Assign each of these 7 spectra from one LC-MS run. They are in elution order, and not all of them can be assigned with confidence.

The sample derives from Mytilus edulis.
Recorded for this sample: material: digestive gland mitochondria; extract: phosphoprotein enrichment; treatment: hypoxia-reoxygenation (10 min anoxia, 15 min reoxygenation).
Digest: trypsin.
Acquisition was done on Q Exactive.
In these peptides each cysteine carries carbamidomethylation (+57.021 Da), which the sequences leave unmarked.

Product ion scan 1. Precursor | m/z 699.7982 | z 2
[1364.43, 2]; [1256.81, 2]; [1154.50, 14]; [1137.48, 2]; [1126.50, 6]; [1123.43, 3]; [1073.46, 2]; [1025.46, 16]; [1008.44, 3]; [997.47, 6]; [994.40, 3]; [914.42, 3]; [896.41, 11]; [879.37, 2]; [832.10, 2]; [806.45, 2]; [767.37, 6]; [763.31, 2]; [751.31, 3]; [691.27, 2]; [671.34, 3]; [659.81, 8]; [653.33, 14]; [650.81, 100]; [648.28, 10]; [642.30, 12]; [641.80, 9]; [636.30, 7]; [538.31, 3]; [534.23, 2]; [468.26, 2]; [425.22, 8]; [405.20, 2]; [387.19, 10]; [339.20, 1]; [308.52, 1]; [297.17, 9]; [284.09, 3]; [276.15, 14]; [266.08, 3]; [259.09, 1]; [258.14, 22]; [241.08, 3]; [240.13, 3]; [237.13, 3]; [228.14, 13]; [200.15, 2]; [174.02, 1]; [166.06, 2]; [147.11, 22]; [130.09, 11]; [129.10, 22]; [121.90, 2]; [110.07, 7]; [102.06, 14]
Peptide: RAS(ph)QIDNEEEK 98%
Mass error: -0.4 ppm | Matched intensity: 78% | Bond coverage: 7 of 10 | Neutral mass: 1397.582 Da | Order not shown by the fragments: R1-A2, S3-I5
Matched peaks:
  102.06 immonium E
  129.10 y_1-18
  130.09 y_1-17
  147.11 y_1
  200.15 a_2
  228.14 b_2
  241.08 int EE-18
  258.14 y_2-18
  259.09 int EE
  276.15 y_2
  297.17 b_3-98
  387.19 y_3-18
  405.20 y_3
  425.22 b_4-98
  534.23 y_4
  538.31 b_5-98
  648.28 y_5
  650.81 precursor-98(2+)
  653.33 b_6-98
  751.31 b_6
  763.31 y_6
  767.37 b_7-98
  896.41 b_8-98
  994.40 b_8
  1025.46 b_9-98
  1073.46 y_9-98
  1123.43 b_9
  1154.50 b_10-98

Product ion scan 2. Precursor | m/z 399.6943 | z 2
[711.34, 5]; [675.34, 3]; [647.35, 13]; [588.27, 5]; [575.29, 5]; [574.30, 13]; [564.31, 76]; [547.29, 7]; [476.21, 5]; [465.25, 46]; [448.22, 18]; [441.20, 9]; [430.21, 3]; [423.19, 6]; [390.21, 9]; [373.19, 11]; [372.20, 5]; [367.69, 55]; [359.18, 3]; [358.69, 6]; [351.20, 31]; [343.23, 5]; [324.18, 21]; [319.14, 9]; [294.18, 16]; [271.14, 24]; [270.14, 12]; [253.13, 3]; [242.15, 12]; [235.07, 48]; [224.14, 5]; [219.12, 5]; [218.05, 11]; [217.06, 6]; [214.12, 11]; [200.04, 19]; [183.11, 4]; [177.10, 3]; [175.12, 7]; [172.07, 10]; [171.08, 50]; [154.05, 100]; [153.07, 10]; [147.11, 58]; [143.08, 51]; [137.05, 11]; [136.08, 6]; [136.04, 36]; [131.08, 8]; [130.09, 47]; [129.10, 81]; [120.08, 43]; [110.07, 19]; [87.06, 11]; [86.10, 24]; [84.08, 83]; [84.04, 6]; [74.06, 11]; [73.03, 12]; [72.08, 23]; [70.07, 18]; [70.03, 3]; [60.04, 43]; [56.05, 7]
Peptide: SM(ox)VNGFK 99%
Mass error: -0.2 ppm | Matched intensity: 61% | Bond coverage: 6 of 6 | Neutral mass: 797.374 Da | Peptide ends: one end was not made by the enzyme | Order not shown by the fragments: none
Matched peaks:
  60.04 a_1
  72.08 immonium V
  84.08 immonium K-17
  87.06 immonium N
  120.08 immonium F
  129.10 y_1-18
  130.09 y_1-17
  147.11 y_1
  171.08 b_2-64
  217.06 b_2-18
  235.07 b_2
  270.14 b_3-64
  271.14 int VNG
  294.18 y_2
  319.14 int NGF
  351.20 y_3
  367.69 precursor-64(2+)
  448.22 y_4-17
  465.25 y_4
  547.29 y_5-17
  564.31 y_5
  588.27 b_6-64
  647.35 y_6-64
  711.34 y_6

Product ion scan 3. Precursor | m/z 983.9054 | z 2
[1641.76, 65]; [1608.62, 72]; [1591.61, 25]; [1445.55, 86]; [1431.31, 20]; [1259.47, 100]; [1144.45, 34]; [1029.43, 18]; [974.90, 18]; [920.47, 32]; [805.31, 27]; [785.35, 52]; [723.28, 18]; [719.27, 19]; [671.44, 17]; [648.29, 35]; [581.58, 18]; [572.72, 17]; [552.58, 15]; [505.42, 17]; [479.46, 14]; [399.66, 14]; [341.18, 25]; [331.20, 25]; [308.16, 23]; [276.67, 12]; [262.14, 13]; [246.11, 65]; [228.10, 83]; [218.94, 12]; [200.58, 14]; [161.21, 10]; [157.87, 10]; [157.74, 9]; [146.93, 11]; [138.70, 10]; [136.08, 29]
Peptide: TGSIYWDDEDHN(deam)NANSK 50%; else TGSIYWDDEDHNN(deam)ANSK 30%; else TGSIYWDDEDHNNAN(deam)SK 10%
Localization is not certain.
Neutral mass: 1965.796 Da
Matched peaks (first sequence):
  136.08 immonium Y
  228.10 b_3-18
  246.11 b_3
  341.18 b_4-18
  572.72 y_10(2+)
  648.29 y_6
  723.28 y_12(2+)
  785.35 y_7
  974.90 precursor-18(2+)
  1029.43 y_9
  1144.45 y_10
  1259.47 y_11
  1445.55 y_12
  1591.61 y_13-17
  1608.62 y_13

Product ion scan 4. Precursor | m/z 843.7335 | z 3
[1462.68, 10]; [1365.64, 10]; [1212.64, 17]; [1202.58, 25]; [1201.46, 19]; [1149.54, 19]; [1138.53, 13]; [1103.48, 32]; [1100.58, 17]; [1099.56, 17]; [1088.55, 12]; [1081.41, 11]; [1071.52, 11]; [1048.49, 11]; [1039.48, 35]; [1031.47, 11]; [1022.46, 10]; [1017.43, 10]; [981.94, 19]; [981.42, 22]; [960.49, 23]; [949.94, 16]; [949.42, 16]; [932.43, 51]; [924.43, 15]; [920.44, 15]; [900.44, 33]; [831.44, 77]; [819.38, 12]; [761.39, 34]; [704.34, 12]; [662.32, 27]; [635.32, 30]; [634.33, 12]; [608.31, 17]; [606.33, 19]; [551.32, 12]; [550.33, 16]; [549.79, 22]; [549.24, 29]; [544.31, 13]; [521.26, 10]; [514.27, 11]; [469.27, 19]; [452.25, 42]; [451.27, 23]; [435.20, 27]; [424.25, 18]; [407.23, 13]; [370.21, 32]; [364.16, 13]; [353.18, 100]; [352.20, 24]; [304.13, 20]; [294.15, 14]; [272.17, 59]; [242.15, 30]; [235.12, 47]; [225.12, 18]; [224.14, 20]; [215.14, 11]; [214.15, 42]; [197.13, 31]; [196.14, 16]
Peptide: QLQVVPHEGGALVSSDS(ph)HSNLM(ox)K 40%; else QLQVVPHEGGALVS(ph)SDSHSNLM(ox)K 20%; else QLQVVPHEGGALVSS(ph)DSHSNLM(ox)K 20%
Localization is not certain.
Neutral mass: 2528.179 Da
Matched peaks (first sequence):
  197.13 int VP
  214.15 a_2
  224.14 b_2-18
  225.12 b_2-17
  235.12 int PH
  242.15 b_2
  294.15 y_2
  352.20 b_3-18
  353.18 b_3-17
  364.16 int PHE
  370.21 b_3
  407.23 y_3
  424.25 int QVVP
  451.27 b_4-18
  452.25 b_4-17
  469.27 b_4
  514.27 b_10-18(2+)
  544.31 y_5-64
  549.24 int PHEGGA
  549.79 b_11-18(2+)
  550.33 b_5-18
  551.32 b_5-17
  606.33 b_12-18(2+)
  608.31 y_5
  932.43 y_18-98(2+)
  949.42 y_18-64(2+)
  981.42 y_18(2+)
  1022.46 y_19-17(2+)
  1099.56 b_11-17
  1103.48 y_10-98
  1201.46 y_10
  1212.64 b_12-17

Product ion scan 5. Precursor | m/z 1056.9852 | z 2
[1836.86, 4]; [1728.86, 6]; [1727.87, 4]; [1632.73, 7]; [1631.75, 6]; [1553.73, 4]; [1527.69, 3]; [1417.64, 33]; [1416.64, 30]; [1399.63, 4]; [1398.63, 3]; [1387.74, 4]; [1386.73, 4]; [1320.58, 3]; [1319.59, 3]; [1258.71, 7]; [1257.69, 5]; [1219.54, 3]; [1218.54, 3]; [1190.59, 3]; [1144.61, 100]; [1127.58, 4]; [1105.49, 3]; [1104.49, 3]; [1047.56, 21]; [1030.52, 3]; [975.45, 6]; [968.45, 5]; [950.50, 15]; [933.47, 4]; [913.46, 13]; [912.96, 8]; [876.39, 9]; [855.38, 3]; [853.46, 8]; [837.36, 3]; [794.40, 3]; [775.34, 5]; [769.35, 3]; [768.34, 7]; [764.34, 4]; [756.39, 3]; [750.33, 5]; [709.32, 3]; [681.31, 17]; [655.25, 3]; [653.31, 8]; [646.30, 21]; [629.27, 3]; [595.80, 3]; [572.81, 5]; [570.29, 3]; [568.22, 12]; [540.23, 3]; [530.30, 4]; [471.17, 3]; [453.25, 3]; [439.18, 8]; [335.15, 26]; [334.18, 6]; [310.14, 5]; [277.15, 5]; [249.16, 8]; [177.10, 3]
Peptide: YIGFSQPTNEVTEPVDCR with an M+1 precursor 70%; else YIGFSQ(deam)PTNEVTEPVDCR 15%
Neutral mass: 2111.956 Da (M+1 peak)
Matched peaks (first sequence):
  249.16 a_2
  277.15 b_2
  334.18 b_3
  335.15 y_2
  629.27 y_5-17
  646.30 y_5
  764.34 y_13-17(2+)
  775.34 y_6
  876.39 y_7
  975.45 y_8
  1104.49 y_9
  1105.49 y_9 13C
  1218.54 y_10
  1219.54 y_10 13C
  1319.59 y_11
  1398.63 y_12-18
  1399.63 y_12-17
  1416.64 y_12
  1417.64 y_12 13C
  1527.69 y_13-17

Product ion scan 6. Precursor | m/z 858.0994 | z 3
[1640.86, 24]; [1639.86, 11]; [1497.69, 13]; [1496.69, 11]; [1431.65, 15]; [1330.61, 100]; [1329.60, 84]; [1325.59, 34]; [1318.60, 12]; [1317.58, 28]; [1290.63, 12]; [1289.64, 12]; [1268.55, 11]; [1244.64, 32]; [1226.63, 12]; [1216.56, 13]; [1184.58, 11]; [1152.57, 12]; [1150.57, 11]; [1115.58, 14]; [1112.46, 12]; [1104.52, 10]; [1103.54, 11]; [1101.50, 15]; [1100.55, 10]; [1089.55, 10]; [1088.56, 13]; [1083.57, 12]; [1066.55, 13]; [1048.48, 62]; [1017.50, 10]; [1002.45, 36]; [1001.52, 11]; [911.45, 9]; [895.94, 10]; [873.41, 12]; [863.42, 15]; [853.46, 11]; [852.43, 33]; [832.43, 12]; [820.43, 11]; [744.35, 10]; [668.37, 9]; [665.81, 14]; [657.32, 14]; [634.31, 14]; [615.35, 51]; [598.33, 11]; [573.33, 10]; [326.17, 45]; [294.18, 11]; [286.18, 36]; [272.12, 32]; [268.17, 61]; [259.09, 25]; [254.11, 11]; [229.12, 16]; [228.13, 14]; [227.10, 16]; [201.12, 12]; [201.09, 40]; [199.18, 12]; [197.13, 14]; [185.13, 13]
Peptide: EAAAPVELSPFGLHSGM(ox)FVPTLER with an M+1 precursor 85%
Matched intensity: 21% | Bond coverage: 8 of 23 | Neutral mass: 2571.276 Da (M+1 peak) | Order not shown by the fragments: E1-A2, A4-P5, V6-L8, P10-L13, S15-V19, P20-R24
Matched peaks:
  201.09 b_2
  254.11 b_3-18
  272.12 b_3
  598.33 y_5-17
  615.35 y_5
  852.43 y_15(2+)
  895.94 y_16(2+)
  1066.55 y_19(2+)
  1150.57 y_21(2+)
  1152.57 y_10
  1289.64 y_11
  1639.86 y_15-64
  1640.86 y_15-64 13C

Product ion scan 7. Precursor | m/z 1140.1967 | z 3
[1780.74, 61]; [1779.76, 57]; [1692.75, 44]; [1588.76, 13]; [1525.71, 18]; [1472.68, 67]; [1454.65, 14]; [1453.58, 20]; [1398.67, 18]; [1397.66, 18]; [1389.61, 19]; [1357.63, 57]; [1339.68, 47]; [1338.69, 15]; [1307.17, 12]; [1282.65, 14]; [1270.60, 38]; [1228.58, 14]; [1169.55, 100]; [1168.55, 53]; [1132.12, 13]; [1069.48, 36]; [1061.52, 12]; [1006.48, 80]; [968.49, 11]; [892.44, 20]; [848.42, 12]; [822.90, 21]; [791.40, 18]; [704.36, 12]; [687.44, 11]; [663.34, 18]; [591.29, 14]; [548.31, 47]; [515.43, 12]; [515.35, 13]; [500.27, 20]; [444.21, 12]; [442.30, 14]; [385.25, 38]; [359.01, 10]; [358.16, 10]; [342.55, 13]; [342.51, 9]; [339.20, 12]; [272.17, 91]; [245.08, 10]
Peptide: KSLIDM(ox)YSDVLDELSGYDSTYNTQDYLPR with an M+1 precursor 99%
Matched intensity: 65% | Bond coverage: 18 of 28 | Neutral mass: 3417.568 Da (M+1 peak) | Order not shown by the fragments: K1-I4, D5-M6, Y7-D9, L11-E13, G16-Y17, P28-R29
Matched peaks:
  245.08 int DE
  272.17 y_2
  358.16 int LDE
  385.25 y_3
  442.30 b_4
  548.31 y_4
  663.34 y_5
  704.36 b_6
  791.40 y_6
  892.44 y_7
  1006.48 y_8
  1069.48 b_9
  1168.55 b_10
  1169.55 y_9
  1270.60 y_10
  1357.63 y_11
  1454.65 y_12-18
  1472.68 y_12
  1525.71 b_13
  1692.75 y_14
  1779.76 y_15